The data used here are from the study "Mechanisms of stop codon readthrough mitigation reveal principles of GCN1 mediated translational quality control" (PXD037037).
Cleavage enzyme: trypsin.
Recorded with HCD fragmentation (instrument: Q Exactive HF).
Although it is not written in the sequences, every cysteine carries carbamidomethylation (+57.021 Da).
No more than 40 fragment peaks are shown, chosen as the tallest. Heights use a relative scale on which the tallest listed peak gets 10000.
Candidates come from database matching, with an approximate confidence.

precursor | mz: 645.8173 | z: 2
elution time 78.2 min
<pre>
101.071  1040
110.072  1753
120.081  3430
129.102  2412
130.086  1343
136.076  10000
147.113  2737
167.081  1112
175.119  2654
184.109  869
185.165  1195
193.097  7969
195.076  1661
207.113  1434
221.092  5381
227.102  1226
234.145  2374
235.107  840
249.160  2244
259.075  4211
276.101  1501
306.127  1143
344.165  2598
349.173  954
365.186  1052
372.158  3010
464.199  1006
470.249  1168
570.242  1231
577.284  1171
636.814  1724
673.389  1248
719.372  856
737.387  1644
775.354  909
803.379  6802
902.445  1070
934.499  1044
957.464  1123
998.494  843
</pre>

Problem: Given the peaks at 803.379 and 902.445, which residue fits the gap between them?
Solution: The gap is 99.066, which matches valine (V), residue mass 99.068.

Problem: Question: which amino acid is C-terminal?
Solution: That is lysine (K).

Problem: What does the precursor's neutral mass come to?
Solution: Neutral mass = 2 × (m/z − 1.00728) = 1289.620 Da.

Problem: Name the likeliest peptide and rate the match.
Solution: QM(+15.99)IVPELDDSK
Certainty: 99%

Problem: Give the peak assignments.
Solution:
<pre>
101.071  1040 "a1+"
110.072  1753 "?"
120.081  3430 "?"
129.102  2412 "y1-H2O+"
130.086  1343 "y1-NH3+"
136.076  10000 "?"
147.113  2737 "y1+"
167.081  1112 "?"
175.119  2654 "?"
184.109  869 "?"
185.165  1195 "?"
193.097  7969 "?"
195.076  1661 "?"
207.113  1434 "?"
221.092  5381 "?"
227.102  1226 "?"
234.145  2374 "y2+"
235.107  840 "?"
249.160  2244 "?"
259.075  4211 "b2-NH3+"
276.101  1501 "b2+"
306.127  1143 "?"
344.165  2598 "?"
349.173  954 "y3+"
365.186  1052 "?"
372.158  3010 "b3-NH3+"
464.199  1006 "y4+"
470.249  1168 "b4-H2O+"
570.242  1231 "int. PELDD"
577.284  1171 "y5+"
636.814  1724 "parent-H2O++"
673.389  1248 "?"
719.372  856 "?"
737.387  1644 "?"
775.354  909 "?"
803.379  6802 "y7+"
902.445  1070 "y8+"
934.499  1044 "?"
957.464  1123 "?"
998.494  843 "?"
</pre>

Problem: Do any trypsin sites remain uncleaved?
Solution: Missed cleavages: none.

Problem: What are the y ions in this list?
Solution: y1, y2, y3, y4, y5, y7 and y8.

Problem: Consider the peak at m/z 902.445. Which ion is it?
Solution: It is y8+ at m/z 902.445: the last 8 residues (VPELDDSK), charge 1+.

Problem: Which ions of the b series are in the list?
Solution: b2.